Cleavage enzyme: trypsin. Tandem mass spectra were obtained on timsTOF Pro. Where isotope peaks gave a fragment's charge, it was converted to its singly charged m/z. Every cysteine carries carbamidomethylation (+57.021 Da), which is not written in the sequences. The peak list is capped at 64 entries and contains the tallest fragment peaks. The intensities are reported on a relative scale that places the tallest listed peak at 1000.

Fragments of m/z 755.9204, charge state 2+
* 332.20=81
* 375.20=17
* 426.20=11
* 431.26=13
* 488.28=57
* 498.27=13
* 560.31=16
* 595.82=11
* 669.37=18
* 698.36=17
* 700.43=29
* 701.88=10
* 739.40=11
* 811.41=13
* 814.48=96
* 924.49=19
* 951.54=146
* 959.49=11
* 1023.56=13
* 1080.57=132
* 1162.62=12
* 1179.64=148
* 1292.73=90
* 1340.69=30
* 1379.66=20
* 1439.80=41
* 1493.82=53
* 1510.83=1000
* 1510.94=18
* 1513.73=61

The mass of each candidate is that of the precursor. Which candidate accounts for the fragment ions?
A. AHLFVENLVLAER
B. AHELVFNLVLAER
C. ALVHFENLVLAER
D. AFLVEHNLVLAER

Candidate D, AFLVEHNLVLAER. Matching b and y ions: 8 for A, 8 for B, 8 for C and 15 for D.

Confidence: 0.99
Fragment matches: p (1510.83), y10 (1179.64), y8 (951.54), y9 (1080.57), y7 (814.48), y11 (1292.73), b3 (332.20), y4 (488.28), y12 (1439.80), y6 (700.43), b8 (924.49), y3 (375.20), b5 (560.31), b9 (1023.56), b7 (811.41), b4 (431.26), y10-NH3 (1162.62)